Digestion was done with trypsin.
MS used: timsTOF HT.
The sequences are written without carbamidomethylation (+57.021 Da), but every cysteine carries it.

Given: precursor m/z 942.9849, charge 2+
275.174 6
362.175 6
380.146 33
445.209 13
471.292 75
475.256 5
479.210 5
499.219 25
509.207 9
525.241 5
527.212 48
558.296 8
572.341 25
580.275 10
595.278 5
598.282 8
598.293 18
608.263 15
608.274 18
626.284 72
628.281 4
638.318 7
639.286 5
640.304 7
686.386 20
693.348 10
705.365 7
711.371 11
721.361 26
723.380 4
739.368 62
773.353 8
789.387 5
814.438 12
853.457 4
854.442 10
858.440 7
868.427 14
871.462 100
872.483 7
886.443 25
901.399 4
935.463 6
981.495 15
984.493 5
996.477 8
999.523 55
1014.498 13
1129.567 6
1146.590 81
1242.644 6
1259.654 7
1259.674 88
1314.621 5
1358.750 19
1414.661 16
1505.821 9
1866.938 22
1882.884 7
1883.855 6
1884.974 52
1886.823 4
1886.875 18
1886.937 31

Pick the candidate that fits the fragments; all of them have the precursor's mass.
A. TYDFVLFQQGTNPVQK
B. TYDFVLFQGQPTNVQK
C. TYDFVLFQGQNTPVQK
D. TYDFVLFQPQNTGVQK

Candidate C. Matched b and y ions per candidate: 16 for A, 15 for B, 18 for C and 13 for D.

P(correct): 99%
Annotation: {"y2+ +QK": 275.174, "y4+ +PV": 471.292, "y5+ +T": 572.341, "y6+ +N": 686.386, "y7+ +Q": 814.438, "y8+ +G": 871.462, "y9+ +Q": 999.523, "y10+ +F": 1146.590, "y11+ +L": 1259.674, "y12+ +V": 1358.750, "y13+ +F": 1505.821, "b3+ +TYD": 380.146, "b4+ +F": 527.212, "b5+ +V": 626.284, "b6+ +L": 739.368, "b7+ +F": 886.443, "b8+ +Q": 1014.498, "b12+": 1414.661, "y8-H2O+": 853.457, "y8-NH3+": 854.442, "y9-H2O+": 981.495, "y10-NH3+": 1129.567, "y11-NH3+": 1242.644, "b4-H2O+": 509.207, "b5-H2O+": 608.274, "b6-H2O+": 721.361, "b7-H2O+": 868.427, "b8-H2O+": 996.477, "a4+": 499.219, "a6+": 711.371, "a7+": 858.440, "internal DFV": 362.175, "internal DFVL": 475.256}